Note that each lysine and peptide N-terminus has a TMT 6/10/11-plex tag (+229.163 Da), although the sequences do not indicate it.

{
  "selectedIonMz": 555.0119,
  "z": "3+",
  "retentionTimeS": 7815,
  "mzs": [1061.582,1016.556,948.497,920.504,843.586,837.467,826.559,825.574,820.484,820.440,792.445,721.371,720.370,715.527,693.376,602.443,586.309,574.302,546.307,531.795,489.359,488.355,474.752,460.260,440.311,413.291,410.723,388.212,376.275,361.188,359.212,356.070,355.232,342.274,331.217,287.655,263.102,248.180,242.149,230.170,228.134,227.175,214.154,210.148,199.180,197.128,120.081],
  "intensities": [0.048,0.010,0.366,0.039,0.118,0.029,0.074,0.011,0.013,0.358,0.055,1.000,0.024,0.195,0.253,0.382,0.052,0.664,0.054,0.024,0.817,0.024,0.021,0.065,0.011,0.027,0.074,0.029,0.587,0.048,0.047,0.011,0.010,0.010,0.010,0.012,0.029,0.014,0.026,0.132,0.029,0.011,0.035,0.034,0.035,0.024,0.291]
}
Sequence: ETNFVQLLLK
Estimated probability: 99%
Not ruled out: nothing close
Theoretical neutral mass: 1662.0122 Da
Precursor error: +1.0 ppm
Intensity explained: 92%
Precursor neutral mass: 1662.014 Da
Stretches of unproven order: none
Ions assigned: 376.275: y1 | 489.359: y2 | 602.443: y3 | 715.527: y4 | 843.586: y5 | 359.212: b1 | 460.260: b2 | 574.302: b3 | 721.371: b4 | 820.440: b5 | 948.497: b6 | 1061.582: b7 | 826.559: y5-NH3 | 331.217: a1 | 546.307: a3 | 693.376: a4 | 792.445: a5 | 920.504: a6 | 199.180: internal-LL-CO | 214.154: internal-QL-CO | 227.175: internal-LL | 228.134: internal-VQ | 242.149: internal-QL | 355.232: internal-QLL | 361.188: internal-NFV | 120.081: Imm-F | 230.170: intact tag

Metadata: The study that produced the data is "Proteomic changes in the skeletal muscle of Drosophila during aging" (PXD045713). The sample was sourced from Drosophila melanogaster. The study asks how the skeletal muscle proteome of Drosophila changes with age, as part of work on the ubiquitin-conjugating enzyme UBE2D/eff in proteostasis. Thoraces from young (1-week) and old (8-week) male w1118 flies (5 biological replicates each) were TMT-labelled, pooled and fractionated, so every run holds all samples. Sample details: run type: fraction series; strain: w1118; material: thorax (skeletal muscle), male; mixed conditions: age 1 week and 8 weeks; fraction: 9. Digestion protease: trypsin. MS instrument: Orbitrap Fusion | fragmentation: HCD.